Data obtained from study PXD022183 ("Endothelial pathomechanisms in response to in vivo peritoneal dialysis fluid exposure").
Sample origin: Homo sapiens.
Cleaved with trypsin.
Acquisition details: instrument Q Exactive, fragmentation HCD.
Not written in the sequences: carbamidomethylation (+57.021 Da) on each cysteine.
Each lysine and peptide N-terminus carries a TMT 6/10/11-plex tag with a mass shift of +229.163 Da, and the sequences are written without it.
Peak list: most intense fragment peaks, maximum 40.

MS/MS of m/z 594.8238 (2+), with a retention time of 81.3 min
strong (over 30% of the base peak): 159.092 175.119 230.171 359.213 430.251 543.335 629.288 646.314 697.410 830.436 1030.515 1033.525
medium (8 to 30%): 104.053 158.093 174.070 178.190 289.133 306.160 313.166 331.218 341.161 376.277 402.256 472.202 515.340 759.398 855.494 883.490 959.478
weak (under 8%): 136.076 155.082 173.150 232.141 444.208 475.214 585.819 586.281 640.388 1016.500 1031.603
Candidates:
1. EALPGWMR	99%
Precursor mass error: +0.5 ppm | Matched intensity: 79% | Protein: Patatin-like phospholipase domain-containing protein 2 (PNPLA2, Q96AD5) | Species: Homo sapiens
Peak assignments: y1+ 175.119, y2+ 306.160, y5+ 646.314, y6+ 759.398, y7+ 830.436, b1+ 359.213, b2+ 430.251, b3+ 543.335, b4+ 640.388, b5+ 697.410, b6+ 883.490, y1-NH3+ 158.093, y2-NH3+ 289.133, y3-NH3+ 475.214, y5-NH3+ 629.288, a1+ 331.218, a2+ 402.256, a3+ 515.340, a6+ 855.494, precursor-H2O++ 585.819, int. PG 155.082, int. PGW 341.161, int. PGWM 472.202, imm M 104.053, imm W 159.092, tag ion 230.171